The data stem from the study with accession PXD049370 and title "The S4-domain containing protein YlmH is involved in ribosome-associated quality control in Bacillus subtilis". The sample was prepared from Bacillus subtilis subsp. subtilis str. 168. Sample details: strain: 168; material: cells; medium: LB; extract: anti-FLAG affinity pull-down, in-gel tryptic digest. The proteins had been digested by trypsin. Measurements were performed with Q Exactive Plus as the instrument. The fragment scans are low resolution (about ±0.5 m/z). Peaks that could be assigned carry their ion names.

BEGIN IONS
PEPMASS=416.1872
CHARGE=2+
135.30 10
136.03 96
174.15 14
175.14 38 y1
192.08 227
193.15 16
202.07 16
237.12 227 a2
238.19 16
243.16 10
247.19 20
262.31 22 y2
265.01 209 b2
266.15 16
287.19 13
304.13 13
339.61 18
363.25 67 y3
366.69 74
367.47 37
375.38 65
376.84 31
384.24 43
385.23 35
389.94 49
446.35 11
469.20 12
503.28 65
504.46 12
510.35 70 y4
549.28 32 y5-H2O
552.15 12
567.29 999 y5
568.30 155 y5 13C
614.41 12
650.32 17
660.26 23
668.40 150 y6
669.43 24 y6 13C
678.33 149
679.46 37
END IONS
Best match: YTGM[+15.9949]TSR
Confidence in the match: 99%
Formula: C33H54N10O13S
Share of listed intensity explained: 63%
Backbone bonds with an ion: 6 of 6
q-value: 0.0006
Taxon: Bacillus subtilis
Observed mass: 830.360 Da
Residues the ladder does not order: none